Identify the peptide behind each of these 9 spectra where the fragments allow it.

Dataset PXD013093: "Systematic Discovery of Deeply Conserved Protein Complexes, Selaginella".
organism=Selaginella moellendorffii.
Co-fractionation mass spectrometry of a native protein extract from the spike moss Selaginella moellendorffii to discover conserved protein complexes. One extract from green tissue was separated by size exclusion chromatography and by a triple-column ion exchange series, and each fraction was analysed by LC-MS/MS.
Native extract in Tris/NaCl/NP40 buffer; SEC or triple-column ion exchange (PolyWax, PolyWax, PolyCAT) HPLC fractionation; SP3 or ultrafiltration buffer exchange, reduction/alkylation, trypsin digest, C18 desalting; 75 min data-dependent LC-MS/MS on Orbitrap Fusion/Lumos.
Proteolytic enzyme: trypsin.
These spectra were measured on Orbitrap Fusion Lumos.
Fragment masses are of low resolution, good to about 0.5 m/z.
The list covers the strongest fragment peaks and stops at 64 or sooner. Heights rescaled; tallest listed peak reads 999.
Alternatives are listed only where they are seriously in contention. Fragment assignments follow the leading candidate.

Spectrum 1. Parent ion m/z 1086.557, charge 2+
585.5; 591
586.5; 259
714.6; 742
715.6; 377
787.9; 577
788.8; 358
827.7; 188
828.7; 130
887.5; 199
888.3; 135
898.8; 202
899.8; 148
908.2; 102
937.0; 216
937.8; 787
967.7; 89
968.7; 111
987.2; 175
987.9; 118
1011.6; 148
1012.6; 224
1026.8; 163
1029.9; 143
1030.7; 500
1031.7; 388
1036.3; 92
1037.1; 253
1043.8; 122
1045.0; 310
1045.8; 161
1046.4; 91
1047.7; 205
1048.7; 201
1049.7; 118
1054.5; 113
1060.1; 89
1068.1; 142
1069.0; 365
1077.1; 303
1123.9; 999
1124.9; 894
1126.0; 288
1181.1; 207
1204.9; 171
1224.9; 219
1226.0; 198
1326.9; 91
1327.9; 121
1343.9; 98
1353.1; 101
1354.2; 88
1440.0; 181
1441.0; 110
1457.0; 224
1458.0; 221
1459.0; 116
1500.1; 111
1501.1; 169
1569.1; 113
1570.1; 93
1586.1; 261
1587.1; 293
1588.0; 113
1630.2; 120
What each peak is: y(5) 585.5 | y(5) isotope 586.5 | y(6) 714.6 | y(6) isotope 715.6 | y(7) 827.7 | y(7) isotope 828.7 | y(8) 898.8 | y(8) isotope 899.8 | y(15) 2+ 908.2 | y(9) 1026.8 | b(8)-NH3 1030.7 | b(8)-NH3 isotope 1031.7 | b(8) 1047.7 | y(10) 1123.9 | y(10) isotope 1124.9 | y(11) 1224.9 | y(11) isotope 1226.0 | b(11)-NH3 1326.9 | b(11) 1343.9 | y(12) 1353.1 | y(12) isotope 1354.2 | b(12) 1457.0 | b(12) isotope 1458.0 | y(13) 1500.1 | b(13) 1586.1 | b(13) isotope 1587.1
Suggested sequence: QNLWEM(ox)QTPQAIEPSLLR isolated at M+2 (highly likely)

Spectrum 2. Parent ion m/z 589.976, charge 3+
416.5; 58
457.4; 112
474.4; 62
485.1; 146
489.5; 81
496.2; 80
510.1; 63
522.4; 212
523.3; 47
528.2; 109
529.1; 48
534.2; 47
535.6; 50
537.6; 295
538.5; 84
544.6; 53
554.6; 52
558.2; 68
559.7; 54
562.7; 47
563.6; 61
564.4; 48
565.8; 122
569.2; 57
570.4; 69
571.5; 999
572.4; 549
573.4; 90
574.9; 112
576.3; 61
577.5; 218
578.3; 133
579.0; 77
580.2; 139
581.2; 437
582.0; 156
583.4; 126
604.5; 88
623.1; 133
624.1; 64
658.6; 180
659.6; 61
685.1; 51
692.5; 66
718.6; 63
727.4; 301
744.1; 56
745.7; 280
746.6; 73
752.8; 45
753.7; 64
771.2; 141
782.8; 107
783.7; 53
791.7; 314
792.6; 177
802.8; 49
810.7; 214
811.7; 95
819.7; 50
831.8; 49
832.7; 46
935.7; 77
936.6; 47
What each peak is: y(14) 3+ 485.1 | y(4) 489.5 | b(5) 522.4 | b(5) isotope 523.3 | y(15) 3+ 528.2 | y(10) 2+ 537.6 | y(16) 3+ 565.8 | precursor-H2O 3+ 583.4 | y(5) 604.5 | y(12) 2+ 623.1 | y(13) 2+ 658.6 | y(15) 2+ 791.7 | b(16) 2+ 810.7
Suggested sequence: ALEHAGLGGENLDKVDK isolated at M+2 (highly likely)

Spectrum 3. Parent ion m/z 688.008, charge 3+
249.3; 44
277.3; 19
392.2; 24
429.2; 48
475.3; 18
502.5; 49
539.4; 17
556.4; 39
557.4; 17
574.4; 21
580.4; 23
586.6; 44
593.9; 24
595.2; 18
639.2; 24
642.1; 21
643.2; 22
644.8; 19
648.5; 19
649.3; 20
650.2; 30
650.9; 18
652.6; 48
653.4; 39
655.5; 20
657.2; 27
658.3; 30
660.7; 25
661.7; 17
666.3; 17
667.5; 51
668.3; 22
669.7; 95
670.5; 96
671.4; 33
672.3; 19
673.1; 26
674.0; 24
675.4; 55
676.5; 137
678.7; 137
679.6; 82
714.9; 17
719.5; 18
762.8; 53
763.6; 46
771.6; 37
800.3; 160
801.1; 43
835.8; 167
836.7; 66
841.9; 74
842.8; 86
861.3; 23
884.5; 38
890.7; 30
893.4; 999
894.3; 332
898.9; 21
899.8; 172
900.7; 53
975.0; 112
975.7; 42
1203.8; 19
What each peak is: a(2) 249.3 | b(3) 392.2 | y(10) 2+ 593.9 | y(5) 670.5 | y(5) isotope 671.4 | y(14) 2+ 800.3 | y(15) 2+ 835.8 | y(16) 2+ 893.4 | y(17) 2+ 975.0
Suggested sequence: LYDAGNQ(deam)LIQAM(ox)GEEHKK (about even); else LYDAGN(deam)QLIQAM(ox)GEEHKK (less likely); else LYDAGNQLIQ(deam)AM(ox)GEEHKK (less likely)

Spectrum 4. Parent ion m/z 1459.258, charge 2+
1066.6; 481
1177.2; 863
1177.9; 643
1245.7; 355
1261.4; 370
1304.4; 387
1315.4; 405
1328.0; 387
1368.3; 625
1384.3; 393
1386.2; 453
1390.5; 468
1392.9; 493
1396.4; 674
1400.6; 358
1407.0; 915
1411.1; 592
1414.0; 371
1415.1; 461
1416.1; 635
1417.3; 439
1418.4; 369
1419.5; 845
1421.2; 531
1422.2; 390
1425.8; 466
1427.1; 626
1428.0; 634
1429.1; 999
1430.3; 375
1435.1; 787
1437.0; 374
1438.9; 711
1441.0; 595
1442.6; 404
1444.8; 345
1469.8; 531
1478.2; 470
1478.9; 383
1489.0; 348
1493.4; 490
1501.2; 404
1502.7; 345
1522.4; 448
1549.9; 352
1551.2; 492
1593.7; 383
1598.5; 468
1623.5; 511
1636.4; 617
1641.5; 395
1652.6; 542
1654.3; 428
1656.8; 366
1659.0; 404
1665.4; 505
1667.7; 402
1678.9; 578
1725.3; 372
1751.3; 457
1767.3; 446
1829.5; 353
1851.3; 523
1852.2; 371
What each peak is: none made
Suggested sequence: not identified

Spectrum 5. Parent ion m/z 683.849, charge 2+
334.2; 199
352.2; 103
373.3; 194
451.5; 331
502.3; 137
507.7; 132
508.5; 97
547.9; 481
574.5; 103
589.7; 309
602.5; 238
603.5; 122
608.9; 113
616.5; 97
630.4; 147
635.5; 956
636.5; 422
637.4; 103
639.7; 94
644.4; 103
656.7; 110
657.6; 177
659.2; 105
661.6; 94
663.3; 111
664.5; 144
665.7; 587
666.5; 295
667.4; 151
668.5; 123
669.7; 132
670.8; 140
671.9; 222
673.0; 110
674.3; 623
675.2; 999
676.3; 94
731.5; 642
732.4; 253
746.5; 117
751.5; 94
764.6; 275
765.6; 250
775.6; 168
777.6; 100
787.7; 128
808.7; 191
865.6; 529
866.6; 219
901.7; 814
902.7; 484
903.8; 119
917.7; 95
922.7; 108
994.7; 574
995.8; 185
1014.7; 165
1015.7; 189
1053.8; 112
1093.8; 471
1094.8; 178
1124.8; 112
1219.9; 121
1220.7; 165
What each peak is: b(3)-H2O 334.2 | b(3) 352.2 | y(7) 2+ 451.5 | y(9) 2+ 589.7 | b(5) 602.5 | b(5) isotope 603.5 | y(5) 635.5 | y(5) isotope 636.5 | precursor-H2O 2+ 674.3 | b(6) 731.5 | b(6) isotope 732.4 | y(6)-H2O 746.5 | y(6) 764.6 | y(7) 901.7 | y(7) isotope 902.7 | y(8) 1014.7 | b(10) 1219.9
Suggested sequence: STYIHEPPFFK isolated at M+1 (almost certain)

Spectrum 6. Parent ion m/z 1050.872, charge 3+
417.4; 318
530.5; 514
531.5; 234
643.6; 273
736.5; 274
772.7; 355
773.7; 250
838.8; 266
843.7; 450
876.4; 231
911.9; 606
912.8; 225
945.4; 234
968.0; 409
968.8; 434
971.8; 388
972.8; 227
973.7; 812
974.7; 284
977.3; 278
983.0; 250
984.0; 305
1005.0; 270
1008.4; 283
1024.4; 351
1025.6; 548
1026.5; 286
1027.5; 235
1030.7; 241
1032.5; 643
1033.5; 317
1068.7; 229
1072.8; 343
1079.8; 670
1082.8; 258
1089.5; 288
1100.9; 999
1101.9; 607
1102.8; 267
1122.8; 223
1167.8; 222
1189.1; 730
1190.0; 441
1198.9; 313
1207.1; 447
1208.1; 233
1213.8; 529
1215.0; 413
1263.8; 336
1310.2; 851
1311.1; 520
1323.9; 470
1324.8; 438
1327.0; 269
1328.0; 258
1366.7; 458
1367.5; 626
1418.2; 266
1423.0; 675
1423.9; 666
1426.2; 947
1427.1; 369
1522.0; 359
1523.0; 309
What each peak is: y(3) 417.4 | y(4) 530.5 | y(4) isotope 531.5 | y(5) 643.6 | y(6) 772.7 | y(7) 843.7 | b(20) 2+ 968.8 | y(8) 971.8 | y(8) isotope 972.8 | y(9)-H2O 1082.8 | b(22) 2+ 1089.5 | y(9) 1100.9 | y(9) isotope 1101.9 | b(24) 2+ 1189.1 | y(24) 2+ 1207.1 | y(10) 1213.8 | y(10) isotope 1215.0 | b(26) 2+ 1310.2 | y(11) 1327.0
Suggested sequence: SQ(deam)DYEIGDGTTGVVVTAGALLEQAEILLER isolated at M+2 (more likely than not); else SQDYEIGDGTTGVVVTAGALLEQ(deam)AEILLER isolated at M+2 (less likely)

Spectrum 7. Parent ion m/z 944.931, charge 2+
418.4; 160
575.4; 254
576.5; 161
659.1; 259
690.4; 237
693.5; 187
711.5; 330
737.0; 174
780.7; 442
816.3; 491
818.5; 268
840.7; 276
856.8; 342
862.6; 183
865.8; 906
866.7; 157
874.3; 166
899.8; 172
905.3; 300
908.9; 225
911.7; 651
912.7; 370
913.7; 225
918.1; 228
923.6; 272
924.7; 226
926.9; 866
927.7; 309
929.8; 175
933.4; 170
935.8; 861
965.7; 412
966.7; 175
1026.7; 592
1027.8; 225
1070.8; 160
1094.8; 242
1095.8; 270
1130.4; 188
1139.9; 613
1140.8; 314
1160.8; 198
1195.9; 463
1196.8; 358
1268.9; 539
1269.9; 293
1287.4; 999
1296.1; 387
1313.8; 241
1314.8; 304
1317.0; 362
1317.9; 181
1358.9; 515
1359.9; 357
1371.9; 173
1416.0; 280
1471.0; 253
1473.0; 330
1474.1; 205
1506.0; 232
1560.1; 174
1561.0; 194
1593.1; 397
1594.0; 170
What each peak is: y(5) 575.4 | y(6) 690.4 | b(6) 693.5 | y(7) 818.5 | y(14) 2+ 865.8 | b(8) 923.6 | precursor-H2O 2+ 935.8 | y(8) 965.7 | y(8) isotope 966.7 | b(9) 1070.8 | y(9) 1094.8 | y(10) 1195.9 | y(10) isotope 1196.8 | b(11) 1313.8 | y(11) 1358.9 | y(11) isotope 1359.9 | y(12) 1506.0 | y(13) 1593.1 | y(13) isotope 1594.0
Suggested sequence: ASHSFYTEFQDTGLER isolated at M+1 (almost certain)

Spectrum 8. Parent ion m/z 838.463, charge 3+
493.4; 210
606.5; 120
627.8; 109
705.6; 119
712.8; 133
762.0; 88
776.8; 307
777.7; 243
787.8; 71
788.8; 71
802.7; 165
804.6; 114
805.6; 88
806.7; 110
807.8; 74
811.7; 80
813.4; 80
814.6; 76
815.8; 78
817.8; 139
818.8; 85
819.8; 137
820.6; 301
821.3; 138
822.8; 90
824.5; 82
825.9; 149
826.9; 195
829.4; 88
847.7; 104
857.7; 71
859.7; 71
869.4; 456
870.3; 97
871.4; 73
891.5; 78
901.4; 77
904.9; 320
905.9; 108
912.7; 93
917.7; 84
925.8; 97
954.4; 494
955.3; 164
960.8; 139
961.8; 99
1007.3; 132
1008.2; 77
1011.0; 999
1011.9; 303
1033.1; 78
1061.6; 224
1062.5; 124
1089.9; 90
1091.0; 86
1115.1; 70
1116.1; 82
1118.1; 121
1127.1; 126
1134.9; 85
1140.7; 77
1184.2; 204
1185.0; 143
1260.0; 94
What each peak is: y(4) 493.4 | y(5) 606.5 | b(13) 2+ 627.8 | y(6) 705.6 | b(15) 2+ 712.8 | y(7) 776.8 | b(8) 806.7 | y(16) 2+ 825.9 | y(8) 847.7 | b(18) 2+ 869.4 | b(19) 2+ 904.9 | b(20) 2+ 954.4 | y(9) 960.8 | y(9) isotope 961.8 | b(21) 2+ 1011.0 | y(10) 1089.9 | b(12) 1140.7 | y(12) 1260.0
Suggested sequence: KDGHAVVVGGGYIGLELAAVLTMNK isolated at M+1 (almost certain)

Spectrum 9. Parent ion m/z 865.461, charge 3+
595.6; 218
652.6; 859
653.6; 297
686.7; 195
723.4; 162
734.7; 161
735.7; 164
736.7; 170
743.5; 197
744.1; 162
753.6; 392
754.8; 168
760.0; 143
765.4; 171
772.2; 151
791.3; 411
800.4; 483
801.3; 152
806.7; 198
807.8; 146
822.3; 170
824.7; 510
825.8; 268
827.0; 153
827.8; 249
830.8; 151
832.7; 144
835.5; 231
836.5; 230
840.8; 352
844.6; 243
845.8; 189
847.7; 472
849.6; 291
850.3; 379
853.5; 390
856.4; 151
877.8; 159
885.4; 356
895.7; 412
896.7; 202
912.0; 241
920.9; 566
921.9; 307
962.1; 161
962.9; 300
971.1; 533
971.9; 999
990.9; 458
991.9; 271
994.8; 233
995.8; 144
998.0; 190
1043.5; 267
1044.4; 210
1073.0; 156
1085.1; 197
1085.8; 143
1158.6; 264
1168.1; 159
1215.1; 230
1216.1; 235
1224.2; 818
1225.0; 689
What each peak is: y(5) 595.6 | y(6) 652.6 | y(6) isotope 653.6 | y(7) 753.6 | y(7) isotope 754.8 | b(15) 2+ 800.4 | y(8) 824.7 | y(8) isotope 825.8 | b(16) 2+ 849.6 | b(17) 2+ 885.4 | y(9) 895.7 | y(9) isotope 896.7 | b(18) 2+ 920.9 | b(19) 2+ 971.1 | y(10) 994.8 | y(10) isotope 995.8
Suggested sequence: TLTTSAGNSFKYDVLVAATGSTFIK isolated at M+2 (more likely than not); else TLTTSAGN(deam)SFKYDVLVAATGSTFIK isolated at M+1 (less likely)